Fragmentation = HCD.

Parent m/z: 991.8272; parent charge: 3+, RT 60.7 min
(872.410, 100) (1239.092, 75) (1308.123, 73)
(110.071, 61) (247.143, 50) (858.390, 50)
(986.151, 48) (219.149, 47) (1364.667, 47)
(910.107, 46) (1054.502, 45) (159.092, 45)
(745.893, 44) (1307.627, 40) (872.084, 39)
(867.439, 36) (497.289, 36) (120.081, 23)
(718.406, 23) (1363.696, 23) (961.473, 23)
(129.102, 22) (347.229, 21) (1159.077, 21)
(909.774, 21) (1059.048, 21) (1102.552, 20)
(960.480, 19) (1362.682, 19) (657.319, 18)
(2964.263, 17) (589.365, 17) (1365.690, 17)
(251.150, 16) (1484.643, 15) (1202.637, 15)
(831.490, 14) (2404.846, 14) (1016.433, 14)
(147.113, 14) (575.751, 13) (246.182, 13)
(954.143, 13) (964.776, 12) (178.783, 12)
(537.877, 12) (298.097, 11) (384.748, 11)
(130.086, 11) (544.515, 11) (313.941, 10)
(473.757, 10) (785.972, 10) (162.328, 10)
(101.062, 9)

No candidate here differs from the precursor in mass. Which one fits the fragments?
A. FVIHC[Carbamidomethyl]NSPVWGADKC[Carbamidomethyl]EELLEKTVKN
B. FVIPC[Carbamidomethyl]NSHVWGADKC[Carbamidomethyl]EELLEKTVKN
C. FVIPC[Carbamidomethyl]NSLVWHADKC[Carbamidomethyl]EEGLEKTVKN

Answer: A, FVIHC[Carbamidomethyl]NSPVWGADKC[Carbamidomethyl]EELLEKTVKN. Matched b and y ion counts: 15 for A, 10 for B and 5 for C.

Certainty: almost certain
Ion assignments: y(5) at 589.365; y(6) at 718.406; y(7) at 831.490; y(11) at 1362.682; y(12) 2+ at 745.893; y(15) 2+ at 867.439; y(16) 2+ at 960.480; y(20) 2+ at 1159.077; y(21) 2+ at 1239.092; y(22) 3+ at 872.084; y(23) 3+ at 909.774; b(2) at 247.143; b(4) at 497.289; b(5) at 657.319; b(7) at 858.390; b(9) at 1054.502; b(22) 2+ at 1307.627; a(2) at 219.149; precursor-NH3 3+ at 986.151; internal IH at 251.150; internal HC[Carbamidomethyl] at 298.097; immonium H at 110.071; immonium F at 120.081; immonium W at 159.092; y(23) 3+ isotope at 910.107; b(22) 2+ isotope at 1308.123; y(11) isotope at 1363.696